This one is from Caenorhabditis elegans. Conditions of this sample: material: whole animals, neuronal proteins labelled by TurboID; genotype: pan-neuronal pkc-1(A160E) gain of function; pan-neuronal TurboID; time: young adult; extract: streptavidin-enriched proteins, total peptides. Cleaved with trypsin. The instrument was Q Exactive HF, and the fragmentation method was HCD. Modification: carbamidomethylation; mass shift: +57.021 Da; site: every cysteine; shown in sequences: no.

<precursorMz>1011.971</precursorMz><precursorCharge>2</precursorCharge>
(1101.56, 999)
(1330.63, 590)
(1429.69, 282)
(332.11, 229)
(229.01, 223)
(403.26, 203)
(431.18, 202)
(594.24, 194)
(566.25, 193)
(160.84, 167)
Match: ESDVYVGGDPELNDLCLK
Estimated confidence: 0.90
Mods: only the fixed ones
Formula: C86H135N21O33S
Calculated monoisotopic mass: 2021.9252 Da
Intensity explained: 82%
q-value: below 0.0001
Measured neutral mass: 2021.927 Da
Peak identities: 1101.56 [y9], 1330.63 [y12], 1429.69 [y13], 332.11 [b3], 431.18 [b4], 594.24 [b5], 566.25 [a5]